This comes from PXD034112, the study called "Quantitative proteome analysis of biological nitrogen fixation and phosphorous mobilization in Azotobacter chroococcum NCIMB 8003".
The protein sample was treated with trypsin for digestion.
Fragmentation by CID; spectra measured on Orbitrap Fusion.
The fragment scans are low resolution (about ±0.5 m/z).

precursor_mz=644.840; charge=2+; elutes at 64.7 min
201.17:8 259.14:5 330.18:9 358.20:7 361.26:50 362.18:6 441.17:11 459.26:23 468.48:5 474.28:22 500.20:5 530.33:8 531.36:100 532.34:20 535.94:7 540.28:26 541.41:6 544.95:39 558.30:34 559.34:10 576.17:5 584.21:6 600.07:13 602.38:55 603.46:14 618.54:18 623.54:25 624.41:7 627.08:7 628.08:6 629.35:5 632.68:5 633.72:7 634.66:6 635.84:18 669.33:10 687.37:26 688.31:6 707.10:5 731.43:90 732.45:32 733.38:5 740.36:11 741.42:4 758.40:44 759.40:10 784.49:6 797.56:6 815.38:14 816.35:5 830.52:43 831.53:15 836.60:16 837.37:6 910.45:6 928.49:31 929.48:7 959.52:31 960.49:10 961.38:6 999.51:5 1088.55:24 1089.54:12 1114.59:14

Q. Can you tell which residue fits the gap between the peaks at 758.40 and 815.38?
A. Between the peaks lies a gap of 56.98, matching glycine (G), for which the residue mass is 57.02.

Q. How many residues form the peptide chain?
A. Residues: 11.

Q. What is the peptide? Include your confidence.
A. SLEEVEAGLWR
Assignment confidence: 99%

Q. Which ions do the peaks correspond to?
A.
y2 +WR: 361.26
y3 +L: 474.28
y4 +G: 531.36
y5 +A: 602.38
y6 +E: 731.43
y7 +V: 830.52
y8 +E: 959.52
y9 +E: 1088.55
y9 2+: 544.95
b2 +SL: 201.17
b3 +E: 330.18
b4 +E: 459.26
b5 +V: 558.30
b6 +E: 687.37
b7 +A: 758.40
b8 +G: 815.38
b9 +L: 928.49
b10 +W: 1114.59
b4-H2O: 441.17
b5-H2O: 540.28
b6-H2O: 669.33
b7-H2O: 740.36
b9-H2O: 910.45
a5: 530.33
precursor-H2O 2+: 635.84
y2 iso1: 362.18
y4 iso1: 532.34
b5-H2O iso1: 541.41
b5 iso1: 559.34
y5 iso1: 603.46
b6 iso1: 688.31
y6 iso1: 732.45
b7 iso1: 759.40
b8 iso1: 816.35
y7 iso1: 831.53
b9 iso1: 929.48
y8 iso1: 960.49
y9 iso1: 1089.54